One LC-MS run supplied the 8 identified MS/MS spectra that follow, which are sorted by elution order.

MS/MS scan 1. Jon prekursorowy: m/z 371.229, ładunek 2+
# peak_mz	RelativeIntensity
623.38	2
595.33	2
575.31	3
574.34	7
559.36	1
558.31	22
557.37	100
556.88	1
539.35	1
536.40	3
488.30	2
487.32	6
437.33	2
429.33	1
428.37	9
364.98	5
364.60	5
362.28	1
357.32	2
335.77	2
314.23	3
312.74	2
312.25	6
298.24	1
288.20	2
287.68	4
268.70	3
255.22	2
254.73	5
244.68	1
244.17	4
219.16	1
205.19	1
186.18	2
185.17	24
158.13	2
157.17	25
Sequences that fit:
1) AIEAPIK: 98%
Monoisotopic mass: 740.4432 Da
Backbone bonds with an ion: 2 of 6
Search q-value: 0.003
Neutral mass: 740.443 Da
Order taken from the database: A1-I2, A4-K7
Fragment assignments: 157.17 is a2, 185.17 is b2, 314.23 is b3, 428.37 is y4, 429.33 is y4 isotope, 557.37 is y5, 558.31 is y5 isotope

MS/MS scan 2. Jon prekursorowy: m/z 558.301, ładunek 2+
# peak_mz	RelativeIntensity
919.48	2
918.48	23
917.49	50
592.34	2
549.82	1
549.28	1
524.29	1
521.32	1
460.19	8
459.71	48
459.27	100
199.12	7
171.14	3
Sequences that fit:
1) VVPDLATDTGK: 90%
Monoisotopic mass: 1114.5870 Da
Backbone bonds with an ion: 3 of 10
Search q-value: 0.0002
Neutral mass: 1114.587 Da
Order taken from the database: P3-L5, T7-K11
Fragment assignments: 171.14 is a2, 199.12 is b2, 459.27 is y9^2, 521.32 is y5, 524.29 is b5, 592.34 is y6, 917.49 is y9, 918.48 is y9 isotope

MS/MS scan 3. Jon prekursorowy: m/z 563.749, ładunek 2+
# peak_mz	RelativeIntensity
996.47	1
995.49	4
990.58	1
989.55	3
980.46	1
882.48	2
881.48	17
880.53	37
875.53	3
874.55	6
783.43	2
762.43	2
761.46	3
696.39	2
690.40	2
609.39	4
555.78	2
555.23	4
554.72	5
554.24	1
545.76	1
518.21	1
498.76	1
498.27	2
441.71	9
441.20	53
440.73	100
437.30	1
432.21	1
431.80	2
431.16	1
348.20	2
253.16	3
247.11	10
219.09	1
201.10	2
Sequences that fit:
1) MDPSSPYAMK: 99%
Monoisotopic mass: 1125.4835 Da
Backbone bonds with an ion: 5 of 9
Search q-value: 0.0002
Neutral mass: 1125.483 Da
Order taken from the database: P3-S4, P6-M9
Fragment assignments: 219.09 is a2, 247.11 is b2, 431.16 is b4, 440.73 is y8^2, 498.27 is y9^2, 518.21 is b5, 554.72 is prec-H2O^2, 609.39 is y5, 696.39 is y6, 880.53 is y8, 881.48 is y8 isotope, 980.46 is b9, 995.49 is y9, 996.47 is y9 isotope

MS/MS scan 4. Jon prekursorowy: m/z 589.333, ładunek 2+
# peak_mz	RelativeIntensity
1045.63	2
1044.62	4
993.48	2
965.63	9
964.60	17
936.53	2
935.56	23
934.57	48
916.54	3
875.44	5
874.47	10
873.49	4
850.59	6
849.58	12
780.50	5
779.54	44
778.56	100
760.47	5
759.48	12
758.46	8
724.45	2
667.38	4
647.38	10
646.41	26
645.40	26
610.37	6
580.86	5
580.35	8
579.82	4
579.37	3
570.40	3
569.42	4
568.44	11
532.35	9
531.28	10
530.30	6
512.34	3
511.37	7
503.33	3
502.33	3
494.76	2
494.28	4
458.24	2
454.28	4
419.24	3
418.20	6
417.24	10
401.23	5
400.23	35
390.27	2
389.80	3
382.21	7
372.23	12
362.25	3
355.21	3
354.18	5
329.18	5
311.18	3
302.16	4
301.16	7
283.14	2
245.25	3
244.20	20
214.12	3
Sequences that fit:
1) GGVDAPLGGPIPK: 99%
Monoisotopic mass: 1176.6503 Da
Backbone bonds with an ion: 7 of 12
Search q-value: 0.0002
Neutral mass: 1176.651 Da
Order taken from the database: G1-V3, P6-L7, P10-I11, P12-K13
Fragment assignments: 214.12 is b3, 244.20 is y2, 301.16 is a4, 311.18 is b4-H2O, 329.18 is b4, 372.23 is a5, 382.21 is b5-H2O, 389.80 is y8^2, 400.23 is b5, 401.23 is b5 isotope, 454.28 is y4, 494.28 is y5-NH3, 511.37 is y5, 512.34 is y5 isotope, 568.44 is y6, 569.42 is y6 isotope, 580.35 is prec-H2O^2, 610.37 is b7, 667.38 is b8, 724.45 is b9, 778.56 is y8, 779.54 is y8 isotope, 849.58 is y9, 850.59 is y9 isotope, 916.54 is b11-H2O, 934.57 is b11, 935.56 is b11 isotope, 964.60 is y10, 965.63 is y10 isotope

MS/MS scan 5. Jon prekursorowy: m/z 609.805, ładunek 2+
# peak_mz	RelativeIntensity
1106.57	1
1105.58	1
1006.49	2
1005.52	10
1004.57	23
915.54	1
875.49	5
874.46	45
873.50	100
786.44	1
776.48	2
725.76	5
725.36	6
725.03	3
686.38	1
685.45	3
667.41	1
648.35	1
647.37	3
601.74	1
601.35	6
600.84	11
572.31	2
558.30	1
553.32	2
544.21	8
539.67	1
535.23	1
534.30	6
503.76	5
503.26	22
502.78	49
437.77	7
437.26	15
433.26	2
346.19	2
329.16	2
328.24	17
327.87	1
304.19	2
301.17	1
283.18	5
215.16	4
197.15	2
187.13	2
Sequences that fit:
1) LTMPELTEER: 99%
Monoisotopic mass: 1217.5962 Da
Backbone bonds with an ion: 7 of 9
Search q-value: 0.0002
Neutral mass: 1217.595 Da
Order taken from the database: L1-T2, E9-R10
Fragment assignments: 197.15 is b2-H2O, 215.16 is b2, 304.19 is y2, 328.24 is b3-H2O, 346.19 is b3, 433.26 is y3, 437.26 is y7^2, 502.78 is y8^2, 534.30 is y4, 535.23 is y4 isotope, 544.21 is y9-H2O^2 or a5, 572.31 is b5, 600.84 is prec-H2O^2, 647.37 is y5, 648.35 is y5 isotope, 667.41 is b6-H2O, 685.45 is b6, 686.38 is b6 isotope, 776.48 is y6, 786.44 is b7, 873.50 is y7, 874.46 is y7 isotope, 915.54 is b8, 1004.57 is y8, 1005.52 is y8 isotope

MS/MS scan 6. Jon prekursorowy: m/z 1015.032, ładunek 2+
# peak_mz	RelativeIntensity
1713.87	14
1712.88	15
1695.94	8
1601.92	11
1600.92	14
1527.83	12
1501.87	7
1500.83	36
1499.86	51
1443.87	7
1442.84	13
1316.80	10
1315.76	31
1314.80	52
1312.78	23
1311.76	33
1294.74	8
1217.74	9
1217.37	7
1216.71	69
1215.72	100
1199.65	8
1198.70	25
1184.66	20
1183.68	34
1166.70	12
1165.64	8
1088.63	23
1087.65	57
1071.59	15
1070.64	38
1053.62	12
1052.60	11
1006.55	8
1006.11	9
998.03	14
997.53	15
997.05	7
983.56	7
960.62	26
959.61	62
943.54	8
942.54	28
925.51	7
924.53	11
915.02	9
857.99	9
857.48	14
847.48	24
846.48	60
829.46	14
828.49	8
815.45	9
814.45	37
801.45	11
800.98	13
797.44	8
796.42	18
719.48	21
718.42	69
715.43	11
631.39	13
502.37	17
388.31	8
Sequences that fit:
1) ISDLTGQVQQLQSENAGLK: 99%
Monoisotopic mass: 2028.0487 Da
Backbone bonds with an ion: 15 of 18
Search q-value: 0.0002
Neutral mass: 2028.049 Da
Order taken from the database: I1-S2, G17-K19
Fragment assignments: 388.31 is y4, 502.37 is y5, 631.39 is y6, 715.43 is b7, 718.42 is y7, 719.48 is y7 isotope, 796.42 is b8-H2O, 800.98 is y15^2, 814.45 is b8, 815.45 is b8 isotope, 828.49 is y8-H2O, 829.46 is y8-NH3, 846.48 is y8, 847.48 is y8 isotope, 857.48 is y16^2, 915.02 is y17^2, 924.53 is b9-H2O, 942.54 is b9, 943.54 is b9 isotope, 959.61 is y9, 960.62 is y9 isotope, 1006.11 is prec-H2O^2, 1052.60 is b10-H2O, 1053.62 is b10-NH3, 1070.64 is b10, 1071.59 is b10 isotope, 1087.65 is y10, 1088.63 is y10 isotope, 1165.64 is b11-H2O, 1166.70 is b11-NH3, 1183.68 is b11, 1184.66 is b11 isotope, 1198.70 is y11-NH3, 1199.65 is y11-NH3 isotope, 1215.72 is y11, 1216.71 is y11 isotope, 1294.74 is b12-NH3, 1311.76 is b12, 1312.78 is b12 isotope, 1314.80 is y12, 1315.76 is y12 isotope, 1442.84 is y13, 1443.87 is y13 isotope, 1499.86 is y14, 1500.83 is y14 isotope, 1527.83 is b14, 1600.92 is y15, 1601.92 is y15 isotope, 1712.88 is b16, 1713.87 is b16 isotope

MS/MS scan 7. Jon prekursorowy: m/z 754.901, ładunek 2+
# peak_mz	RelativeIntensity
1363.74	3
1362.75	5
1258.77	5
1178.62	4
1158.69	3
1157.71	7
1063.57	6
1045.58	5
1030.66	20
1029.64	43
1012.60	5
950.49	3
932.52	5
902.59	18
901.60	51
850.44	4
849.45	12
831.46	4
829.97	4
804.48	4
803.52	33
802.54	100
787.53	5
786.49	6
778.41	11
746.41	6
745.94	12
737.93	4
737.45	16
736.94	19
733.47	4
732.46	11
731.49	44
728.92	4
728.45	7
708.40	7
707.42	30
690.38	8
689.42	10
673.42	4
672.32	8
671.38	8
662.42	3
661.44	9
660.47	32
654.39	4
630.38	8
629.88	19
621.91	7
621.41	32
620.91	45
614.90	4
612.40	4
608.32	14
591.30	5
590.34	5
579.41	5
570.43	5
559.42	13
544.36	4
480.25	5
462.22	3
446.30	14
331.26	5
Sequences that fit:
1) YSTQQVAATLDALK: 99%
Monoisotopic mass: 1507.7882 Da
Backbone bonds with an ion: 11 of 13
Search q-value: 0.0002
Neutral mass: 1507.787 Da
Order taken from the database: Y1-S2, A12-L13
Fragment assignments: 331.26 is y3, 446.30 is y4, 462.22 is b4-H2O, 480.25 is b4, 559.42 is y5, 579.41 is y11^2, 590.34 is b5-H2O, 591.30 is b5-NH3, 608.32 is b5, 620.91 is y12-H2O^2, 629.88 is y12^2, 660.47 is y6, 661.44 is y6 isotope, 689.42 is b6-H2O, 707.42 is b6, 708.40 is b6 isotope, 731.49 is y7, 732.46 is y7 isotope, 745.94 is prec-H2O^2, 778.41 is b7, 802.54 is y8, 803.52 is y8 isotope, 831.46 is b8-H2O, 849.45 is b8, 850.44 is b8 isotope, 901.60 is y9, 902.59 is y9 isotope, 932.52 is b9-H2O, 950.49 is b9, 1012.60 is y10-NH3, 1029.64 is y10, 1030.66 is y10 isotope, 1045.58 is b10-H2O, 1063.57 is b10, 1157.71 is y11, 1158.69 is y11 isotope, 1178.62 is b11, 1258.77 is y12, 1362.75 is b13, 1363.74 is b13 isotope

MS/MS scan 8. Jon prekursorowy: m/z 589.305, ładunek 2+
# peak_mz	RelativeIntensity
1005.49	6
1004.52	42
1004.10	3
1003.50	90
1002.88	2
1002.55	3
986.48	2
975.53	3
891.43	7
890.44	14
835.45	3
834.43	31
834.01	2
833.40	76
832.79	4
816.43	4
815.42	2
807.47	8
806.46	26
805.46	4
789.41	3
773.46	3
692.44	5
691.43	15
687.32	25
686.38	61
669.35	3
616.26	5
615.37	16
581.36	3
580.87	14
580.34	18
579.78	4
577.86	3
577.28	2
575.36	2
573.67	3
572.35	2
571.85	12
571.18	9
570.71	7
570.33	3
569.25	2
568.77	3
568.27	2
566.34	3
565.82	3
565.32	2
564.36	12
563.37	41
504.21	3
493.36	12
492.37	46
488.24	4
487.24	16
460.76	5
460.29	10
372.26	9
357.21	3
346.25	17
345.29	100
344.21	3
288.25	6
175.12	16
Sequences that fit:
1) [Gln->pyro-Glu]-QFLDQAFGIR: 99%
Monoisotopic mass: 1176.5928 Da
Backbone bonds with an ion: 8 of 9
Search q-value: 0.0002
Neutral mass: 1176.595 Da
Order taken from the database: Q1-F2
Fragment assignments: 175.12 is y1, 288.25 is y2, 344.21 is a3, 345.29 is y3, 372.26 is b3, 460.29 is y8^2, 487.24 is b4, 488.24 is b4 isotope, 492.37 is y4, 493.36 is y4 isotope, 563.37 is y5, 564.36 is y5 isotope, 580.34 is prec-H2O^2, 615.37 is b5, 616.26 is b5 isotope, 669.35 is b6-NH3, 686.38 is b6, 687.32 is b6 isotope, 691.43 is y6, 692.44 is y6 isotope, 789.41 is y7-NH3, 805.46 is a7, 806.46 is y7, 807.47 is y7 isotope, 815.42 is b7-H2O, 816.43 is b7-NH3, 833.40 is b7, 890.44 is b8, 891.43 is b8 isotope, 975.53 is a9, 986.48 is b9-NH3, 1003.50 is b9

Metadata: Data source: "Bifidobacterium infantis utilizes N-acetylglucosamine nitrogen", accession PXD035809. Species listed for the study: Bifidobacterium longum subsp. infantis and Bifidobacterium longum subsp. infantis ATCC 15697 = JCM 1222 = DSM 20088. The sample: strain: ATCC 15697 (UMA 272); material: cells; medium: modified MRS with L-cysteine 0.03% only; time: mid-exponential phase. Peptides were produced with trypsin as the protease. For these measurements the instrument was Orbitrap Fusion. The fragment scans are low resolution (about ±0.5 m/z).